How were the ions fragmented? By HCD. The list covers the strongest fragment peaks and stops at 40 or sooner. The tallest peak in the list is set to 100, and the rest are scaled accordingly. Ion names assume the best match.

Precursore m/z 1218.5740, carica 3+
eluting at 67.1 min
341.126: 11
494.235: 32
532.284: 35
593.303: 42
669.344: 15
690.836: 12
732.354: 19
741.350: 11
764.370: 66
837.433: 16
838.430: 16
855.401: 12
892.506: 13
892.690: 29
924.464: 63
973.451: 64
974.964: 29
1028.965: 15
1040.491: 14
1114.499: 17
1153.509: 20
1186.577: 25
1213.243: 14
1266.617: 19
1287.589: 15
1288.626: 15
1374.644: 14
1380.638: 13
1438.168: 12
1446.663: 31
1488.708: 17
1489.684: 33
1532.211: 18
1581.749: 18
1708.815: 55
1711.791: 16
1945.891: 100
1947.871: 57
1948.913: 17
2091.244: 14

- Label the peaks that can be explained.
    532.284 y4+
  669.344 y5+ +H
  837.433 y7+ +PA
  924.464 y8+ +S
  1186.577 y10+ +FD
  1287.589 y11+ +T
  1374.644 y12+ +S
  1488.708 y13+ +N
  1945.891 y17+
  973.451 y17++
  494.235 b5+
  593.303 b6+ +V
  764.370 b8+ +GN
  1153.509 b11+ +PEY
  1266.617 b12+ +L
  1380.638 b13+ +N
  690.836 b13++
  741.350 b14++ +T
  1708.815 b16+ +VQ
  1028.965 y18-NH3++
  732.354 b14-H2O++
  838.430 y7+ 13C

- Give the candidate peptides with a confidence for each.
  PHSTAVGNPEYLNTVQPTC[+57.0215]VNSTFDSPAHWAQK
Chance of being right: 99%
Could also be: none

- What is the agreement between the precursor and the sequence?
  The theoretical value, m/z 1218.5741, yields a relative error of -0.1 ppm.

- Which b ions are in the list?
  b5, b6, b8, b11, b12, b13, b14 and b16.